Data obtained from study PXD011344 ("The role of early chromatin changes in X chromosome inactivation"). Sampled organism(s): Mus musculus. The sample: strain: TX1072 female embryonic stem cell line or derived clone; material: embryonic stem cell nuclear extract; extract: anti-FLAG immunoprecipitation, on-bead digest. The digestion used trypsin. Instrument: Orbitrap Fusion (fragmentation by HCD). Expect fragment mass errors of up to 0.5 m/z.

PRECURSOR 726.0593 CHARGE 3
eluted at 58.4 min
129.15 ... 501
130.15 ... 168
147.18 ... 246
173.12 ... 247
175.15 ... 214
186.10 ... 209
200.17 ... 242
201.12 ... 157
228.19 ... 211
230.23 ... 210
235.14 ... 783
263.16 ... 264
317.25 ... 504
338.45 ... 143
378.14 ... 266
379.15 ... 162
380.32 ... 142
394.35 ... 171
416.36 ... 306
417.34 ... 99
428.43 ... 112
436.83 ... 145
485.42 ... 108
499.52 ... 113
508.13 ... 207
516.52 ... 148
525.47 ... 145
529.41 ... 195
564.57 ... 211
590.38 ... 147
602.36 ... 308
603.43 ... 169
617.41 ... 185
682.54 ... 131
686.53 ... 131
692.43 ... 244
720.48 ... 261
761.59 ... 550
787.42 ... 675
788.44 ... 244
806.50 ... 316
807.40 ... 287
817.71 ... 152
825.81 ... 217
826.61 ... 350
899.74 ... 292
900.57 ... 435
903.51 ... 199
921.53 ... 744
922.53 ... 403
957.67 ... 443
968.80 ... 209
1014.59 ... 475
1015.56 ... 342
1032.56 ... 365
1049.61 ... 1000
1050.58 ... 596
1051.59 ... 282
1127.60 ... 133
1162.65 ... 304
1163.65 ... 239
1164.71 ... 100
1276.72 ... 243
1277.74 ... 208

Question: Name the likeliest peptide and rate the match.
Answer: {"TKESGVGQINIQDNYLVGLK": "99%"}

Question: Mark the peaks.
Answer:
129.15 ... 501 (y1-H2O+)
130.15 ... 168 (?)
147.18 ... 246 (y1+)
173.12 ... 247 (?)
175.15 ... 214 (?)
186.10 ... 209 (?)
200.17 ... 242 (?)
201.12 ... 157 (?)
228.19 ... 211 (?)
230.23 ... 210 (b2+)
235.14 ... 783 (?)
263.16 ... 264 (?)
317.25 ... 504 (y3+)
338.45 ... 143 (?)
378.14 ... 266 (?)
379.15 ... 162 (?)
380.32 ... 142 (?)
394.35 ... 171 (b8++)
416.36 ... 306 (y4+)
417.34 ... 99 (y4+ 13C)
428.43 ... 112 (?)
436.83 ... 145 (?)
485.42 ... 108 (?)
499.52 ... 113 (?)
508.13 ... 207 (b10++)
516.52 ... 148 (?)
525.47 ... 145 (y9++)
529.41 ... 195 (y5+)
564.57 ... 211 (b11++)
590.38 ... 147 (?)
602.36 ... 308 (b6+)
603.43 ... 169 (?)
617.41 ... 185 (?)
682.54 ... 131 (?)
686.53 ... 131 (?)
692.43 ... 244 (y6+)
720.48 ... 261 (precursor-H2O+++)
761.59 ... 550 (?)
787.42 ... 675 (b8+)
788.44 ... 244 (b8+ 13C)
806.50 ... 316 (y7+)
807.40 ... 287 (?)
817.71 ... 152 (?)
825.81 ... 217 (?)
826.61 ... 350 (?)
899.74 ... 292 (?)
900.57 ... 435 (b9+)
903.51 ... 199 (y8-H2O+)
921.53 ... 744 (y8+)
922.53 ... 403 (y8+ 13C)
957.67 ... 443 (?)
968.80 ... 209 (?)
1014.59 ... 475 (b10+)
1015.56 ... 342 (?)
1032.56 ... 365 (y9-NH3+)
1049.61 ... 1000 (y9+)
1050.58 ... 596 (y9+ 13C)
1051.59 ... 282 (?)
1127.60 ... 133 (b11+)
1162.65 ... 304 (y10+)
1163.65 ... 239 (y10+ 13C)
1164.71 ... 100 (?)
1276.72 ... 243 (y11+)
1277.74 ... 208 (y11+ 13C)

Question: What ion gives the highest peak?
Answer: The ion y9+ accounts for m/z 1049.61: the last 9 residues (QDNYLVGLK), charge 1+.

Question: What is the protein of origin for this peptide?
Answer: KN motif and ankyrin repeat domains 1 (Kank1, E9Q238), residues 761 to 780; it is shared, with other genes numbering 1.